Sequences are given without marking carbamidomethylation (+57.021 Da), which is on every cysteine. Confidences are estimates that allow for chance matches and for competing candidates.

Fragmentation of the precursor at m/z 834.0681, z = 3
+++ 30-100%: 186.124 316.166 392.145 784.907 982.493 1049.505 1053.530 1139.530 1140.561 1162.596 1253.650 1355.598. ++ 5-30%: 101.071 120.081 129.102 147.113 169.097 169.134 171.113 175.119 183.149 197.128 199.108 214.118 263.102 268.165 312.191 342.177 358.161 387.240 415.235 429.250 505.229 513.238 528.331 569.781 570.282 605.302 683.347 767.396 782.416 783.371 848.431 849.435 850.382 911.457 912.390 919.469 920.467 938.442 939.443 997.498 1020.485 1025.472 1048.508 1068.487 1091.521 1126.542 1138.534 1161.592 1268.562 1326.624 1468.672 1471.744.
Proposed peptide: HPDSTTLCLIAAEAGLSEEETQK
Reliability: strong
Modified residues: only the fixed ones
Chemical formula: C104H170N28O41S
Backbone bonds with an ion: 8 of 22
Organism: Homo sapiens
Measured neutral mass: 2499.182 Da
Fragment annotation:
  101.07 imm. Q
  129.10 y1-H2O
  147.11 y1
  513.24 b9²⁺
  569.78 b10²⁺
  570.28 b10²⁺+i
  605.30 b11²⁺
  850.38 y7
  912.39 b8
  1020.49 y9
  1025.47 b9
  1091.52 y10
Looks chimeric with: VPAFLSAAEVEEHLR, 2+, precursor 834.44. Ions: y1 175.12, b2 197.13, b3 268.17, b4 415.24, y5 683.35, y6 782.42, y7 911.46, y8 982.49, y9 1053.53, y10 1140.56, y11 1253.65, y13 1471.74

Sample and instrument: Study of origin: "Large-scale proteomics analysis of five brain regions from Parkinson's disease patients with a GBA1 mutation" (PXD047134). Biological source: Homo sapiens. The sample: material: brain tissue; clinical group: idiopathic Parkinson's disease. Enzyme: trypsin. Spectra were recorded on Q Exactive HF using HCD fragmentation.